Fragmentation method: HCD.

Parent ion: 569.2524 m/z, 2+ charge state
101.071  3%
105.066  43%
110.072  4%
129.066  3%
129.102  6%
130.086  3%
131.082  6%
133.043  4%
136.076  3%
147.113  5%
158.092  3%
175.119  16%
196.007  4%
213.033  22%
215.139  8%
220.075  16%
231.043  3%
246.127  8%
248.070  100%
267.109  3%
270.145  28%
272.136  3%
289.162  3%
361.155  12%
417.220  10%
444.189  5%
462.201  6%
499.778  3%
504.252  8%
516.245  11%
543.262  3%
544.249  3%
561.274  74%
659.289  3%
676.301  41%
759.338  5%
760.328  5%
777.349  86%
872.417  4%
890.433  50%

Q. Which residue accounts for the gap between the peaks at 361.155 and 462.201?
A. The match is threonine (T): gap 101.046, residue mass 101.048.

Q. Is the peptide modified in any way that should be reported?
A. Yes, the peptide is modified: carbamidomethylation on C2 and deamidation on N5.

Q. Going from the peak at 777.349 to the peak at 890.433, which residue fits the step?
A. Gap of 113.084 observed, consistent with residue mass 113.084 for leucine or isoleucine (L/I).

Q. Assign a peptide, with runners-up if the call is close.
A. SC[Carbamidomethyl]ITN[Deamidated]GSGANR (confidence 99%)

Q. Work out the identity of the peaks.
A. 101.071 = int(GA-CO), 129.066 = int(GA), 133.043 = imm(C(cam)), 158.092 = y1-NH3, 175.119 = y1, 215.139 = int(IT), 220.075 = a2, 248.070 = b2, 272.136 = y2-NH3, 289.162 = y2, 361.155 = b3, 417.220 = y4, 444.189 = b4-H2O, 462.201 = b4, 504.252 = y5, 543.262 = y6-H2O, 544.249 = y6-NH3, 561.274 = y6, 676.301 = y7, 759.338 = y8-H2O, 760.328 = y8-NH3, 777.349 = y8, 872.417 = y9-H2O, 890.433 = y9

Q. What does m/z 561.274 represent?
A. m/z 561.274 = y6; the last 6 residues (GSGANR), charge 1+.